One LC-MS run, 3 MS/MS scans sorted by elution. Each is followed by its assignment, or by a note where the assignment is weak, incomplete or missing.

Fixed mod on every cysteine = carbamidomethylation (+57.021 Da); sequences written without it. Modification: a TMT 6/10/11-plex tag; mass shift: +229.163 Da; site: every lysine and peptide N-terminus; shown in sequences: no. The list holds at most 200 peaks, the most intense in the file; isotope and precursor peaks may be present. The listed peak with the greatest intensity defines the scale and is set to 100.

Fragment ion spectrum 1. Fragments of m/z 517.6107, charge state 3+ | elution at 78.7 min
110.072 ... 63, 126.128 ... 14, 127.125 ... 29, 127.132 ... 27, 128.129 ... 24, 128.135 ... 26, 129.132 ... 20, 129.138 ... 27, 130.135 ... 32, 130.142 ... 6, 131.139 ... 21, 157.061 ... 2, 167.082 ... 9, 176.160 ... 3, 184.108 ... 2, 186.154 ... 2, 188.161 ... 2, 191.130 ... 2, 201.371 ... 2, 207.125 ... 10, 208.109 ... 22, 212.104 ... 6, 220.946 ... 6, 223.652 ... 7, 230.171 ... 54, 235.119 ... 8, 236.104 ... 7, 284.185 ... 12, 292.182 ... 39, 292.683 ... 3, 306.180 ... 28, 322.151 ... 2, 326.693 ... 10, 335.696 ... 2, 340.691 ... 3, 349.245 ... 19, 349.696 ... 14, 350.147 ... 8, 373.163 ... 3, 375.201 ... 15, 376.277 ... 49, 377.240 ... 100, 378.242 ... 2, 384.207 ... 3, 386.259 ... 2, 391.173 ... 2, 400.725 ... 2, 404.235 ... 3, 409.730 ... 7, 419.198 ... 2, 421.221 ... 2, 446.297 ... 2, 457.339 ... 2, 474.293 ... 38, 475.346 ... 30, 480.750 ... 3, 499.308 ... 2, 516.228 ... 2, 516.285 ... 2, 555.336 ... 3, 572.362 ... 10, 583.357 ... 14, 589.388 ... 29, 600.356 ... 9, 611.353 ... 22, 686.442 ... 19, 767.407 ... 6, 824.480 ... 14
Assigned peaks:
y1	376.28
y2	475.35
y3	589.39
y4	686.44
b1	377.24
b2	474.29
b3	611.35
b3++	306.18
b4++	349.70
y2-H2O	457.34
y3-NH3	572.36
b4-H2O++	340.69
b5-H3PO4	767.41
b5-H3PO4++	384.21
a1	349.25
a2	446.30
a3	583.36
int PN-CO	184.11
int PH-CO	207.13
int PN	212.10
int PH	235.12
int PHS	322.15
imm(H)	110.07
tag ion	230.17
tag reporter	126.13
tag reporter	127.13
tag reporter	127.13
tag reporter	128.13
tag reporter	128.14
tag reporter	129.13
tag reporter	129.14
tag reporter	130.14
tag reporter	130.14
tag reporter	131.14
b1 isotope	378.24
Sequence: FPHSS[+79.9663]PNVK - 70%; or FPHS[+79.9663]SPNVK - 30%
Positional isomers that this scan does not fully resolve.
Species: Mus musculus

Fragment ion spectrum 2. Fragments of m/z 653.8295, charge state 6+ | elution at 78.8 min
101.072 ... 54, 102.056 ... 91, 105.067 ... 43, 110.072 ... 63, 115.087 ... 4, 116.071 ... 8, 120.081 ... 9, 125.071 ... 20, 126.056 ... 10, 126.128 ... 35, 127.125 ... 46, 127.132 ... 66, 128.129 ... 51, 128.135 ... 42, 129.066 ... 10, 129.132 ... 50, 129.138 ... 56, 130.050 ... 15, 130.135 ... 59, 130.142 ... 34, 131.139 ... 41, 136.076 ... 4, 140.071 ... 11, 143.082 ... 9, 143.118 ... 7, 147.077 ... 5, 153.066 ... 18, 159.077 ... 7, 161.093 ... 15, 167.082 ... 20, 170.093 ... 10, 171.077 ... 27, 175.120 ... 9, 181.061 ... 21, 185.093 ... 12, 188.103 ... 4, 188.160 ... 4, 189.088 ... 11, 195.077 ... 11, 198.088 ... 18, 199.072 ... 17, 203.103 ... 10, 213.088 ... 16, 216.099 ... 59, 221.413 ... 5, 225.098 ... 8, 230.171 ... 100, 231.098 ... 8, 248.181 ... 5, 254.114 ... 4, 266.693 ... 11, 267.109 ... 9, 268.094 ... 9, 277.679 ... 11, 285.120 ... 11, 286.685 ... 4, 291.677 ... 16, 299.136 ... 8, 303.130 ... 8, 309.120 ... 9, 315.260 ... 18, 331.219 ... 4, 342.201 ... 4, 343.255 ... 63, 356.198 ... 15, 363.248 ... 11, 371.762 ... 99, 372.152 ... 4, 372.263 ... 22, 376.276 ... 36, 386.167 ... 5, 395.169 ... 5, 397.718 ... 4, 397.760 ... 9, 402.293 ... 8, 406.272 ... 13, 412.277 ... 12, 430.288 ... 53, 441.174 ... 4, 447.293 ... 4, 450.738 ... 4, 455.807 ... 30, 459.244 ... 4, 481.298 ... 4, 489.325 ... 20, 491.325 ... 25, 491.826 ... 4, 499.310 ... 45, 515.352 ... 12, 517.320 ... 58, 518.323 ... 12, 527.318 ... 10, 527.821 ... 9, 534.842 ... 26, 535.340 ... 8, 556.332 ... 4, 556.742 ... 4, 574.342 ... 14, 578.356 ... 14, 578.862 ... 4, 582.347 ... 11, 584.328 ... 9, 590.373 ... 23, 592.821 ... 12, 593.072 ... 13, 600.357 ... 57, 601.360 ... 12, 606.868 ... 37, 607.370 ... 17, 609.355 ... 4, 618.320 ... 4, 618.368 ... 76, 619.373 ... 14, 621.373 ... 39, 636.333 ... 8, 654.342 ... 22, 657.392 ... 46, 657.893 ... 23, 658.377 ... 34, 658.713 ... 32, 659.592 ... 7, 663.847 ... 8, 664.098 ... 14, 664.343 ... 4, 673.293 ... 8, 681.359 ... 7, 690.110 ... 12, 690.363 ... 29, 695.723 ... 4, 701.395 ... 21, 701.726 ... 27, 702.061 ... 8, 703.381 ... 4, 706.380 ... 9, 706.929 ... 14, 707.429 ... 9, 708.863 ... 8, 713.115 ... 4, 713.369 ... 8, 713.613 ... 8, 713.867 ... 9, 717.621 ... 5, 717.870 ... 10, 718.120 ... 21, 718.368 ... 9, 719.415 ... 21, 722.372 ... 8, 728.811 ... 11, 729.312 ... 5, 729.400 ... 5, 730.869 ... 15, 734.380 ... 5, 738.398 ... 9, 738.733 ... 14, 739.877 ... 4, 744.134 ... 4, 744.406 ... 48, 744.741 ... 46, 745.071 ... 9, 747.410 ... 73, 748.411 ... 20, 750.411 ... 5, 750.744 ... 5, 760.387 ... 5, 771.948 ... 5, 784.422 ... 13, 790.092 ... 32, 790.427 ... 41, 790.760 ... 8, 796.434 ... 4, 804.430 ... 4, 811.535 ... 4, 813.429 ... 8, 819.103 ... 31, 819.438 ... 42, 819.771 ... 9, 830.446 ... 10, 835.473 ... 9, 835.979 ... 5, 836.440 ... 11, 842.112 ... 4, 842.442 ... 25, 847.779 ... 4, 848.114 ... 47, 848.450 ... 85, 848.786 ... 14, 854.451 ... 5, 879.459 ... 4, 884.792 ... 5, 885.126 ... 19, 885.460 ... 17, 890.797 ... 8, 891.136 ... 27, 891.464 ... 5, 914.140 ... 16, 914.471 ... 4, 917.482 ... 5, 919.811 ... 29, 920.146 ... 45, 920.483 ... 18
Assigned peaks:
y1	376.28
y2++	266.69
y4++	371.76
y11++	706.38
b1	343.26
b2	430.29
b3	517.32
b4	618.37
b5	747.41
y2-NH3	515.35
y4-NH3++	363.25
y5-H3PO4	811.54
y5-H3PO4++	406.27
y6-H3PO4++	455.81
y7-H3PO4++	491.33
y8-H3PO4++	534.84
y9-H3PO4++	578.36
y10-H3PO4++	606.87
y11-H3PO4++	657.39
y12-H3PO4++	706.93
y14-H3PO4++	835.47
b2-H2O	412.28
b3-H2O	499.31
b4-H2O	600.36
b5-H2O	729.40
b6-H2O	830.45
b7-H2O	917.48
a1	315.26
a2	402.29
a3	489.33
a4	590.37
a5	719.42
int TG	159.08
int ST-CO	161.09
int ST-H2O	171.08
int SQ-CO	188.10
int ST	189.09
int SQ-H2O	198.09
int TE-CO	203.10
int TE-H2O	213.09
int SQ	216.10
int SH	225.10
int TE	231.10
int HE	267.11
int SQS-H2O	285.12
int SQS	303.13
int SSHE	441.17
imm(Q)	101.07
imm(E)	102.06
imm(H)	110.07
imm(F)	120.08
tag ion	230.17
tag reporter	126.13
tag reporter	127.13
tag reporter	127.13
tag reporter	128.13
tag reporter	128.14
tag reporter	129.13
tag reporter	129.14
tag reporter	130.14
tag reporter	130.14
tag reporter	131.14
y4++ isotope	372.26
y7-H3PO4++ isotope	491.83
b3 isotope	518.32
y8-H3PO4++ isotope	535.34
y9-H3PO4++ isotope	578.86
b4-H2O isotope	601.36
y10-H3PO4++ isotope	607.37
b4 isotope	619.37
y11-H3PO4++ isotope	657.89
y12-H3PO4++ isotope	707.43
b5 isotope	748.41
y14-H3PO4++ isotope	835.98
Sequence: LSSTETSQSQSSHEEFRQEVTGSSAVS[+79.9663]PIRK - 98%
Precursor mass error: +3.2 ppm
Species: Mus musculus
Order taken from the database: T6-V20, T21-S27, P28-I29

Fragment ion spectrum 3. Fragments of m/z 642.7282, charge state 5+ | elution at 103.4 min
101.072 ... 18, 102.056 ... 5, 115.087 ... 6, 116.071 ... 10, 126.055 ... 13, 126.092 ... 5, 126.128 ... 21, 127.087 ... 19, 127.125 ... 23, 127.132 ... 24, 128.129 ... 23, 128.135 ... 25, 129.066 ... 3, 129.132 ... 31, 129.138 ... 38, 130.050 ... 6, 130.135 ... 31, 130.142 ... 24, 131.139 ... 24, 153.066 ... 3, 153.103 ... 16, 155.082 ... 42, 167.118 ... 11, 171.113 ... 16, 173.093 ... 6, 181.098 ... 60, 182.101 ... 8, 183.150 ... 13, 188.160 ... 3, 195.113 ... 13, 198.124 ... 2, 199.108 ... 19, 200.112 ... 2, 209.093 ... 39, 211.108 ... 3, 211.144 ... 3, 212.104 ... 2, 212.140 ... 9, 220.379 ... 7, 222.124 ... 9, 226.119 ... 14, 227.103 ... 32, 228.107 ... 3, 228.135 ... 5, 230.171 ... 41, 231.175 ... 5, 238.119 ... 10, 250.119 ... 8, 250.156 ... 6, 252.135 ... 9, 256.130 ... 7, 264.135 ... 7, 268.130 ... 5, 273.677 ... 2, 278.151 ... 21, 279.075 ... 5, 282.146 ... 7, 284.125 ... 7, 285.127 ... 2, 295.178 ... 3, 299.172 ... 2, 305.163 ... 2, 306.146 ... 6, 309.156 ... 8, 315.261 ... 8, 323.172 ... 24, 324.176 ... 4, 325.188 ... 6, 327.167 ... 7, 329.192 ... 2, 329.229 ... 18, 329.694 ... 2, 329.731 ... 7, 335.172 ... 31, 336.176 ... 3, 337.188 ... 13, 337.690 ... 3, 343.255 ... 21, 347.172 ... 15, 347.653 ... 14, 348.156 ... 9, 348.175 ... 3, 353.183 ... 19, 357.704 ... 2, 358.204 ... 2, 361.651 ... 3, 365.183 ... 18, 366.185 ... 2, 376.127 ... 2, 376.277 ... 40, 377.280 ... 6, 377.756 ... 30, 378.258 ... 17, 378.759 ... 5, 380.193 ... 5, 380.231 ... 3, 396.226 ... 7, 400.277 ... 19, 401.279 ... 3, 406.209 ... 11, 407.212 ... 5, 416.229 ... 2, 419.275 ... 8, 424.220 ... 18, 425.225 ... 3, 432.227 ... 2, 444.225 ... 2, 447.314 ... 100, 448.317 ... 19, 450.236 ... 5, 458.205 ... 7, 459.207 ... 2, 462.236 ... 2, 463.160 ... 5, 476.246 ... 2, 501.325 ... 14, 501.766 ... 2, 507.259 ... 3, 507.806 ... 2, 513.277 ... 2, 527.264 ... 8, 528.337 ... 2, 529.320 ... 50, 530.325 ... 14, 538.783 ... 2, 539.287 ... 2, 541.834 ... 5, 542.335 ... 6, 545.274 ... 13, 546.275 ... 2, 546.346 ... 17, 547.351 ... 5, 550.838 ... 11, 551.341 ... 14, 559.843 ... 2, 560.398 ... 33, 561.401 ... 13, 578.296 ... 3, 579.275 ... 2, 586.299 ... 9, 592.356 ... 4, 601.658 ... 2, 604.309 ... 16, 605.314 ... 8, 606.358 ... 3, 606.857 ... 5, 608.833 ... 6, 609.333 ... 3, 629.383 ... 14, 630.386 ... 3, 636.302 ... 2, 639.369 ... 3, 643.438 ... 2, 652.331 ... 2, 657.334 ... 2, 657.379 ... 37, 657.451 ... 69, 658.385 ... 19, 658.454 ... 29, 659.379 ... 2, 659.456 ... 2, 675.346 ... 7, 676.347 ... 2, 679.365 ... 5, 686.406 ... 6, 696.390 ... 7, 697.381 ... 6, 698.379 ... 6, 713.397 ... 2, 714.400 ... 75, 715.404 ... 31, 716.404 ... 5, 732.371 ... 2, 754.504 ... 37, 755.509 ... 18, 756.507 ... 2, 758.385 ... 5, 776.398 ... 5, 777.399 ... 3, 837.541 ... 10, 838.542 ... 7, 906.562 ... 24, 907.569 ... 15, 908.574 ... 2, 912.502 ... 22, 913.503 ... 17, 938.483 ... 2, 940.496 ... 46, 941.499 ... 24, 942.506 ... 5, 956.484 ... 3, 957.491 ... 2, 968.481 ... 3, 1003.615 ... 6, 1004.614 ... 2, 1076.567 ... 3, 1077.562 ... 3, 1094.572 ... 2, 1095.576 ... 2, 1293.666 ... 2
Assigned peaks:
y1	376.28
y2	447.31
y3	560.40
y4	657.45
y4++	329.23
y5	754.50
y5++	377.76
y9++	608.83
b1	343.26
b2	400.28
b3	529.32
b4	657.38
b5	714.40
b7	940.50
b9	1094.57
y6-H3PO4	837.54
y6-H3PO4++	419.28
y9-H3PO4++	559.84
b4-H2O	639.37
b5-H2O	696.39
b9-H2O	1076.57
a1	315.26
a3	501.33
a4	629.38
a5	686.41
a7	912.50
int GP-CO	127.09
int GP	155.08
int PP-CO	167.12
int PT-CO	171.11
int PT-H2O	181.10
int PL-CO	183.15
int PP	195.11
int PQ-CO	198.12
int PT	199.11
int PE-H2O	209.09
int PL	211.14
int PQ	226.12
int PE	227.10
int GPT-H2O	238.12
int PGP	252.14
int GPT	256.13
int PPS-H2O	264.14
int PT[+79.9663]	279.08
int PPS	282.15
int GPE	284.13
int PQT-H2O	309.16
int PPQ	323.17
int PQT	327.17
int PGPT	353.18
int PT[+79.9663]P	376.13
int TPPQ	424.22
int PGPTP	450.24
int T[+79.9663]PPS	463.16
int PEPGPT	579.28
imm(Q)	101.07
imm(E)	102.06
tag ion	230.17
tag reporter	126.13
tag reporter	127.13
tag reporter	127.13
tag reporter	128.13
tag reporter	128.14
tag reporter	129.13
tag reporter	129.14
tag reporter	130.14
tag reporter	130.14
tag reporter	131.14
int PT-H2O isotope	182.10
int PT isotope	200.11
int PE isotope	228.11
tag ion isotope	231.18
int GPE isotope	285.13
int PPQ isotope	324.18
y4++ isotope	329.73
y1 isotope	377.28
y5++ isotope	378.26
y5++ 2nd isotope	378.76
b2 isotope	401.28
int TPPQ isotope	425.23
y2 isotope	448.32
b3 isotope	530.33
y3 isotope	561.40
y9++ isotope	609.33
a4 isotope	630.39
b4 isotope	658.39
y4 isotope	658.45
y4 2nd isotope	659.46
b5 isotope	715.40
b5 2nd isotope	716.40
y5 isotope	755.51
y5 2nd isotope	756.51
y6-H3PO4 isotope	838.54
a7 isotope	913.50
b7 isotope	941.50
b7 2nd isotope	942.51
b9-H2O isotope	1077.56
b9 isotope	1095.58
Sequence: LGEQGPEPGPTPPQTPT[+79.9663]PPST[+79.9663]PPLAK - 35%; or LGEQGPEPGPT[+79.9663]PPQTPTPPST[+79.9663]PPLAK - 35%; or LGEQGPEPGPTPPQT[+79.9663]PTPPST[+79.9663]PPLAK - 20%
Positional isomers that this scan does not fully resolve.
Species: Mus musculus

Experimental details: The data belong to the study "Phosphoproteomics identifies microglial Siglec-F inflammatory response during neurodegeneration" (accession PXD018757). Organism: Mus musculus. Recorded for this sample: method: TMT labelled, phosphopeptide enrichment, LC-MS/MS. Protein digestion was performed with trypsin. The peptide ions were fragmented by HCD.